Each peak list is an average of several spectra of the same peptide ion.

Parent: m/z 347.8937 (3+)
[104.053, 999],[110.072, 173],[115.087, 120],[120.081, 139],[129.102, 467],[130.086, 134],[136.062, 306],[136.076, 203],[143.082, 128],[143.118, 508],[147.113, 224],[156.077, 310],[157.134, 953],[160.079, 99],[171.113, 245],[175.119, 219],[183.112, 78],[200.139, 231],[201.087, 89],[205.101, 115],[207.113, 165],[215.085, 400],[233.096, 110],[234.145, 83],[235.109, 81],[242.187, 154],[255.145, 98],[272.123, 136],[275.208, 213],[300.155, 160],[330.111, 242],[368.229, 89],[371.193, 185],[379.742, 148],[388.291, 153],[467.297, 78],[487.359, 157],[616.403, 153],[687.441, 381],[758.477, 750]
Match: VAIAAEVLKK
Confidence: confident, 99%
Modified residues: none
Calculated monoisotopic mass: 1040.6594 Da
Matched intensity: 41%
Source protein: Malate dehydrogenase (mdh, P61889)
Protein positions: 125-134
Residues whose order the peaks leave open: V1-A2
Peak annotations: y1-H2O 129.102, y1-NH3 130.086, a2 143.118, y1 147.113, b2 171.113, internal-AAE 272.123, y2 275.208, internal-AEV 300.155, internal-AAEV 371.193, y7++ 379.742, y3 388.291, y4 487.359, y5 616.403, y6 687.441, y7 758.477

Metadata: The sample was taken from Escherichia coli. Method used for fragmentation: HCD.